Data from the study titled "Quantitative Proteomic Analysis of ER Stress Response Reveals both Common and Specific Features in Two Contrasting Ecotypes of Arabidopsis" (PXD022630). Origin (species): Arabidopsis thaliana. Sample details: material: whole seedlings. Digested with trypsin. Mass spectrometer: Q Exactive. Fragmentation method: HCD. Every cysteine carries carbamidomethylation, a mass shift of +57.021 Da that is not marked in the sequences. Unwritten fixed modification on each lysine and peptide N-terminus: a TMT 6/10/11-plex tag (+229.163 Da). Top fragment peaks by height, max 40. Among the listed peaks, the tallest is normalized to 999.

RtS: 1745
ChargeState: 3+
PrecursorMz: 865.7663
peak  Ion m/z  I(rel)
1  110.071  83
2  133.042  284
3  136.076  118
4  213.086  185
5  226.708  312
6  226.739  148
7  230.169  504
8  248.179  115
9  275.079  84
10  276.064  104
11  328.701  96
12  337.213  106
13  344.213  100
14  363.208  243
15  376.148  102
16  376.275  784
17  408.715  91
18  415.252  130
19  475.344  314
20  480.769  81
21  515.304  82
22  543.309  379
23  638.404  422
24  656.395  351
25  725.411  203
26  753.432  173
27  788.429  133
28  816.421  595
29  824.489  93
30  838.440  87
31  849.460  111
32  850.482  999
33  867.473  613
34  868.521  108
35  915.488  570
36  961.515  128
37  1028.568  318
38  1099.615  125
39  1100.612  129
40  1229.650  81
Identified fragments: 133.042 -> C(cam) immonium, 136.076 -> Y immonium, 213.086 -> internal PD, 230.169 -> tag ion, 275.079 -> internal CN, 276.064 -> internal DC, 344.213 -> b1, 376.148 -> internal PDY, 376.275 -> y1, 415.252 -> b2, 475.344 -> y2, 480.769 -> y6-18^2, 515.304 -> a3, 543.309 -> b3, 638.404 -> y3, 656.395 -> b4, 753.432 -> y4, 788.429 -> a5, 816.421 -> b5, 850.482 -> y5, 915.488 -> b6, 961.515 -> y6-17, 1028.568 -> b7, 1099.615 -> b8, 1100.612 -> b8 isotope
Top hit: NAQLCVLAEDCNQPDYVK (99%)
PTMs: only the fixed ones
Calculated monoisotopic mass: 2594.2875 Da
Precursor error: -4.0 ppm
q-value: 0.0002
Protein match: Small ribosomal subunit protein eS12y (RPS12C, Q9SKZ3)
Residues: 59-76